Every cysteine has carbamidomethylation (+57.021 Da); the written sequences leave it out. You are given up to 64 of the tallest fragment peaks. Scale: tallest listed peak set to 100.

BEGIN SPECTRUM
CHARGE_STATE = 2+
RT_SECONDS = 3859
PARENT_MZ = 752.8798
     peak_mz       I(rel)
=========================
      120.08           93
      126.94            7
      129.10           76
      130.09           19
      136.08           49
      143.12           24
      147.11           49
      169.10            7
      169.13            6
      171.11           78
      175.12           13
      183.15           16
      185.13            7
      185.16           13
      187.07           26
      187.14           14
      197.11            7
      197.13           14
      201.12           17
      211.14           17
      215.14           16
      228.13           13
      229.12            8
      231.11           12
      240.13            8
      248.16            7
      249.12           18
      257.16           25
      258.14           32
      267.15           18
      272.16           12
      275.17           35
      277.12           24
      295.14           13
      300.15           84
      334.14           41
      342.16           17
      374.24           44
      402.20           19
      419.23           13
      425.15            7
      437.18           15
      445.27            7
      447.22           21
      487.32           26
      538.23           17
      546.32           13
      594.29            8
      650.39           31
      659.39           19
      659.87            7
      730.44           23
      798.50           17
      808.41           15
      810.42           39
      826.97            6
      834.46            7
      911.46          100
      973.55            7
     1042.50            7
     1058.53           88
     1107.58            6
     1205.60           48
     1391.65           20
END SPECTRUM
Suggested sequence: LGEFFTCYLVQK
P(correct): 99%
Theoretical neutral mass: 1503.7432 Da
Explained intensity: 78%
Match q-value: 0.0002
Annotated peaks: immonium F at 120.08, y(1)-18 at 129.10, y(1)-17 at 130.09, immonium Y at 136.08, a(2) at 143.12, y(1) at 147.11, b(2) at 171.11, int. GE at 187.07, int. VQ at 228.13, int. FT-18 at 231.11, int. FT at 249.12, y(2)-18 at 257.16, y(2)-17 at 258.14, int. FF-28 at 267.15, a(3) at 272.16, y(2) at 275.17, int. EF at 277.12, int. FF at 295.14, b(3) at 300.15, int. GEF at 334.14, y(3) at 374.24, a(4) at 419.23, int. TCY at 425.15, int. CYL at 437.18, b(4) at 447.22, y(4) at 487.32, int. TCYL at 538.23, b(5) at 594.29, y(5) at 650.39, y(6) at 810.42, y(7) at 911.46, y(8) at 1058.53, y(9) at 1205.60, y(11) at 1391.65

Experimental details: Digestion enzyme: trypsin. Peptide fragmentation: HCD.